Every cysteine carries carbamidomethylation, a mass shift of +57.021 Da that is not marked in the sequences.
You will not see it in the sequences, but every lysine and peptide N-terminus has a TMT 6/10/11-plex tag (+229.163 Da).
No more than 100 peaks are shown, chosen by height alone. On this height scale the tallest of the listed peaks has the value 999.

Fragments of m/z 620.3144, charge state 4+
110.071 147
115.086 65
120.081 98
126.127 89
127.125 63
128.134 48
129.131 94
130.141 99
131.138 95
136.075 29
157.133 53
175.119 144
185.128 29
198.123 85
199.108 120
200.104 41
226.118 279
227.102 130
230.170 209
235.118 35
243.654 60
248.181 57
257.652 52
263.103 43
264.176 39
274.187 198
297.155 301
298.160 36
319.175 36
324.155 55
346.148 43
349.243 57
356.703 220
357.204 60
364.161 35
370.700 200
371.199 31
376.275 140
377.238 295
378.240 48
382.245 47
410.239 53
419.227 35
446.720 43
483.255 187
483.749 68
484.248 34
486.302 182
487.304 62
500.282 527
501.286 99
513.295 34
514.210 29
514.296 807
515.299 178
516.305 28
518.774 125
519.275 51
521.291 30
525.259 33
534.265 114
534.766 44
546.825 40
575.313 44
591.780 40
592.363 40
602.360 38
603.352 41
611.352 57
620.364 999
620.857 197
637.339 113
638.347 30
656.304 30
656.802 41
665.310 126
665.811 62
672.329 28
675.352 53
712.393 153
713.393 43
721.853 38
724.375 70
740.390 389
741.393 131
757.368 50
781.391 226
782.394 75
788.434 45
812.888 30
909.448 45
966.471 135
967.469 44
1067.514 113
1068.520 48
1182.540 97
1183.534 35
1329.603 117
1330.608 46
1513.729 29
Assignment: FHPEPQAIFDTGQGSHPEVR
Confidence in the match: confident
Other candidates: none
Mods: only the fixed ones
Molecular formula: C108[13C]4H165N30[15N]O33
Explained intensity: 79%
Source protein: Solute carrier family 38 member 10 (Slc38a10, Q5I012)
Species: Mus musculus
Order taken from the database: P17-E18
Fragment matches: 175.119 y1; 274.187 y2; 500.282 y4; 637.339 y5; 319.175 y5 2+; 724.375 y6; 781.391 y7; 909.448 y8; 966.471 y9; 483.749 y9 2+; 1067.514 y10; 534.265 y10 2+; 1182.540 y11; 591.780 y11 2+; 1329.603 y12; 665.310 y12 2+; 721.853 y13 2+; 1513.729 y14; 757.368 y14 2+; 377.238 b1; 514.296 b2; 257.652 b2 2+; 611.352 b3; 740.390 b4; 370.700 b4 2+; 419.227 b5 2+; 483.255 b6 2+; 518.774 b7 2+; 575.313 b8 2+; 446.720 y8-NH3 2+; 525.259 y10-H2O 2+; 656.304 y12-H2O 2+; 656.802 y12-NH3 2+; 812.888 y15-NH3 2+; 349.243 a1; 486.302 a2; 712.393 a4; 157.133 AI-CO internal; 185.128 AI internal; 198.123 PQ-CO internal; 199.108 PE-CO internal; 200.104 QA internal; 226.118 PQ internal; 227.102 PE internal; 235.118 HP internal; 263.103 FD internal; 297.155 PQA internal; 324.155 PEP internal; 346.148 HPE-H2O internal; 364.161 HPE internal; 410.239 PQAI internal; 672.329 PQAIFD internal; 110.071 imm H; 120.081 imm F; 230.170 whole tag; 126.127 reporter ion; 127.125 reporter ion; 128.134 reporter ion; 129.131 reporter ion; 130.141 reporter ion; 131.138 reporter ion; 298.160 PQA internal M+1; 371.199 b4 2+ M+1; 378.240 b1 M+1; 484.248 y9 2+ M+1; 487.304 a2 M+1; 501.286 y4 M+1; 515.299 b2 M+1; 516.305 b2 M+2; 519.275 b7 2+ M+1; 534.766 y10 2+ M+1; 638.347 y5 M+1; 665.811 y12 2+ M+1; 713.393 a4 M+1; 741.393 b4 M+1; 782.394 y7 M+1; 967.469 y9 M+1; 1068.520 y10 M+1; 1183.534 y11 M+1; 1330.608 y12 M+1

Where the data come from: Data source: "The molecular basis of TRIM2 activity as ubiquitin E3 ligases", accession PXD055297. The study covers Homo sapiens and Mus musculus. The digestion used trypsin. Fragmentation: HCD.